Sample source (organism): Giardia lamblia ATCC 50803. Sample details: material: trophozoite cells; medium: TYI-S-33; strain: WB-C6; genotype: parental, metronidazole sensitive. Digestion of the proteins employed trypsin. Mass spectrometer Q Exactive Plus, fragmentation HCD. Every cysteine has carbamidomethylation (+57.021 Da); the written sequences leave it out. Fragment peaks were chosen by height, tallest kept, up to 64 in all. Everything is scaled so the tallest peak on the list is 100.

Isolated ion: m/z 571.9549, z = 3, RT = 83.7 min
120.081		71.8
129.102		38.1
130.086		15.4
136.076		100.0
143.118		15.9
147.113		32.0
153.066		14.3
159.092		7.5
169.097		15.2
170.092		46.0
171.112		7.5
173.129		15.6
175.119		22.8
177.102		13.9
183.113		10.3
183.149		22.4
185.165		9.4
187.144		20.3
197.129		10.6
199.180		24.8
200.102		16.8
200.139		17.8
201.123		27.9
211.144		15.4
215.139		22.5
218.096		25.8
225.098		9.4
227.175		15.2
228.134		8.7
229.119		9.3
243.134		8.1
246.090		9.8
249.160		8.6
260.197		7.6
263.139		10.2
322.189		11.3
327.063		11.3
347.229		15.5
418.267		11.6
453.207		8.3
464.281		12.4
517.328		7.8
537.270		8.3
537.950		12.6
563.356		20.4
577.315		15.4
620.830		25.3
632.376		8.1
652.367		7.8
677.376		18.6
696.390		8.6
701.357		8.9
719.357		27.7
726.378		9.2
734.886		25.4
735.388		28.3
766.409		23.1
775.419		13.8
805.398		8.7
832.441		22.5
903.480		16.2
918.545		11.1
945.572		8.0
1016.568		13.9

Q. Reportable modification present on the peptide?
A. Modifications to report: none.

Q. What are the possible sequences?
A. NMDISHLQEEVASLK
Certainty: very strong, 99%
Could also be: -

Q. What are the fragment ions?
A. y1-H2O at 129.102; y1 at 147.113; y13++ 13C at 735.388; y4-NH3++ at 201.123; a2 at 218.096; y13++ at 734.886; y11++ at 620.830; y12++ at 677.376; y8 at 903.480; y3 at 347.229; y1-NH3 at 130.086; y10++ at 577.315; y9 at 1016.568; y7 at 775.419; y4 at 418.267; b2 at 246.090; y13-NH3++ at 726.378; internal-DISH at 453.207; y2 at 260.197

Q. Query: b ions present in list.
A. b2.

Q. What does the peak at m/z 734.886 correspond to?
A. The annotation at m/z 734.886 is y13++, which stands for the last 13 residues (DISHLQEEVASLK), charge 2+.